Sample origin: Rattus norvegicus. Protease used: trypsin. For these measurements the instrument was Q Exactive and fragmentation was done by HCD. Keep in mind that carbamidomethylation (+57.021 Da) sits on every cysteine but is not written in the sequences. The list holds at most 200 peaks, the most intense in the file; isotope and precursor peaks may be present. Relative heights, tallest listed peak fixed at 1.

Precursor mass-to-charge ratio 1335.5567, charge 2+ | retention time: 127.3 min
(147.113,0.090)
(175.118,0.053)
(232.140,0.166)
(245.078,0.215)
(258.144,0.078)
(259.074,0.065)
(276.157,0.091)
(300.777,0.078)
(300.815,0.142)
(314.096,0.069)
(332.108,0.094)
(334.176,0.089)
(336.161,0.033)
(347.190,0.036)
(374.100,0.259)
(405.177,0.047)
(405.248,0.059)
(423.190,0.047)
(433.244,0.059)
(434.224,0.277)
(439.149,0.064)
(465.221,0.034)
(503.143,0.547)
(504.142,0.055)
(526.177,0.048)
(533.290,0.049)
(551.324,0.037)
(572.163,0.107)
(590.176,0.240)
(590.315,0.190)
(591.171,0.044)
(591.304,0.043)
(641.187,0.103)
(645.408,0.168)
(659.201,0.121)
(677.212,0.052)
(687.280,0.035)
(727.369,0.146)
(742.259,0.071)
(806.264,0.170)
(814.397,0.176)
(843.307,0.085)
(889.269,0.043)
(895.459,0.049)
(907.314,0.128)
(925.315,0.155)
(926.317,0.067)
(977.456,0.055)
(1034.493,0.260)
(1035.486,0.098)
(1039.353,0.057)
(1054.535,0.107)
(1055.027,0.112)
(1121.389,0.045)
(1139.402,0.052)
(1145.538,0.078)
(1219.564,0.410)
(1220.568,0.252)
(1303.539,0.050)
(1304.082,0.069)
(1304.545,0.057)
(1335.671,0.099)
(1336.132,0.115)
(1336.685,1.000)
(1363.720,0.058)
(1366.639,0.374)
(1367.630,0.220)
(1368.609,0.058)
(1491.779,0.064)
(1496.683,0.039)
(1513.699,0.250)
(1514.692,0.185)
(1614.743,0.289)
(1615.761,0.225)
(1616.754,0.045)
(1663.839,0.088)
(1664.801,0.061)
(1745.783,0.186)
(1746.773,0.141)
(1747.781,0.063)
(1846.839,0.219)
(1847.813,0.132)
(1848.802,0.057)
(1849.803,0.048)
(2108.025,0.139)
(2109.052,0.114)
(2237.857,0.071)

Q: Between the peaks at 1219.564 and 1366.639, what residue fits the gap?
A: They sit 147.075 apart, and that matches phenylalanine (F) (residue mass 147.068).

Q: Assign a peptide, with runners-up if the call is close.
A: (pyro)-QM(ox)DESSFTMTFFGQGYSHGVSAEK [99%]

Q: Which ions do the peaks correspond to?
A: 147.113 (y1), 276.157 (y2), 347.190 (y3), 434.224 (y4), 533.290 (y5), 590.315 (y6), 727.369 (y7), 814.397 (y8), 977.456 (y9), 1034.493 (y10), 1219.564 (y12), 1366.639 (y13), 1513.699 (y14), 1614.743 (y15), 1745.783 (y16), 1846.839 (y17), 259.074 (b2), 374.100 (b3), 503.143 (b4), 590.176 (b5), 677.212 (b6), 925.315 (b8), 258.144 (y2-H2O), 1145.538 (y11-NH3), 1496.683 (y14-NH3), 526.177 (b5-CH4SO), 572.163 (b5-H2O), 659.201 (b6-H2O), 806.264 (b7-H2O), 907.314 (b8-H2O), 1039.353 (b9-NH3), 1139.402 (b10-H2O), 245.078 (internal DE), 314.096 (internal DES-H2O), 332.108 (internal DES), 504.142 (b4+i), 926.317 (b8+i), 1220.568 (y12+i), 1514.692 (y14+i), 1746.773 (y16+i), 1747.781 (y16+2i)
Probable second peptide in the scan: YVAVMPPHIGDQPLTGAYTVTLDGR/2 at m/z 1336.18, with 175.118 (y1), 232.140 (y2), 334.176 (b3), 433.244 (b4), 1363.720 (y13), 1491.779 (y14)